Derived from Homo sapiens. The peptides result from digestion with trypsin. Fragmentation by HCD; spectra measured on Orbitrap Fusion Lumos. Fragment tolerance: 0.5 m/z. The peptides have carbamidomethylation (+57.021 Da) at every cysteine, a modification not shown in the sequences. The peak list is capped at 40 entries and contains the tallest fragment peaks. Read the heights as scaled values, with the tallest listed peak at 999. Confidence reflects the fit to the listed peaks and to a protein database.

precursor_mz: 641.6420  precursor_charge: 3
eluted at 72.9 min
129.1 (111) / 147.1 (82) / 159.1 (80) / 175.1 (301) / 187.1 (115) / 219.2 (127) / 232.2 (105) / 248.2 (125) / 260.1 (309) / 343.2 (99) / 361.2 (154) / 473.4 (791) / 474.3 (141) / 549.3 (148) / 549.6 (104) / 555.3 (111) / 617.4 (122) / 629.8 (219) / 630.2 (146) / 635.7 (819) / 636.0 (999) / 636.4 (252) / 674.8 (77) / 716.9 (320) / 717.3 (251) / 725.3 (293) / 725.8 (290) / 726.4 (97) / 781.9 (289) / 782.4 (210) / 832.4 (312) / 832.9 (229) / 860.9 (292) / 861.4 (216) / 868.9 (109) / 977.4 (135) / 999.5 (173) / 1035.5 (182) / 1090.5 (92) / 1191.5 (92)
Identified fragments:
y1-H2O 129.1
y1 147.1
a1 175.1
a2 232.2
y2 248.2
b2 260.1
b3-H2O 343.2
b3 361.2
y4 473.4
y10^2+ 617.4
precursor-H2O^3+ 636.0
y11^2+ 674.8
y12^2+ 725.3
y13^2+ 781.9
y14^2+ 832.9
y15^2+ 860.9
Top hit: W(ox)GTLTDCVVMRDPQTK - 0.65